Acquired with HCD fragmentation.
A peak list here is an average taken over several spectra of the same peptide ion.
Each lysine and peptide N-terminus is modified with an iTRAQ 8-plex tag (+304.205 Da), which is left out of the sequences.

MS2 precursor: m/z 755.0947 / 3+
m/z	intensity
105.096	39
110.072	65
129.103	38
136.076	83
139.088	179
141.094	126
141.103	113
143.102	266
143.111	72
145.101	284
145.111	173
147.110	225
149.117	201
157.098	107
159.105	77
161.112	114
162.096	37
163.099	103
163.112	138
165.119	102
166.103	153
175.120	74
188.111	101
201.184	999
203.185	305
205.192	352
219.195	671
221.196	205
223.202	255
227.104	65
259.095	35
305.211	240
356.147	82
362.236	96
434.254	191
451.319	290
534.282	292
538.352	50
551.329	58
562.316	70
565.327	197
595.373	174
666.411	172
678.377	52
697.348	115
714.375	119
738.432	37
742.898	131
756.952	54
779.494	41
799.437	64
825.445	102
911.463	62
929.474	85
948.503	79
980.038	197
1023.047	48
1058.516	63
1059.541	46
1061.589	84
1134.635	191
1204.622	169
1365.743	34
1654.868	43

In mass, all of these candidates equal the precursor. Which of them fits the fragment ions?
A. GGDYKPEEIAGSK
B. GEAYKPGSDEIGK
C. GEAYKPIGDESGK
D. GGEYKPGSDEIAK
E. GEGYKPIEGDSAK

Candidate A. The b and y ion matches total 13 for A, 3 for B, 4 for C, 2 for D and 3 for E.

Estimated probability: 99%
Fragment ions: 136.076 (imm Y); 305.211 (cleaved tag); 356.147 (internal PEE); 362.236 (b1); 451.319 (y1); 534.282 (b3); 538.352 (y2); 565.327 (b5++); 595.373 (y3); 666.411 (y4); 678.377 (b7++); 697.348 (b4); 742.898 (b8++); 779.494 (y5); 799.437 (b9++); 1134.635 (y8)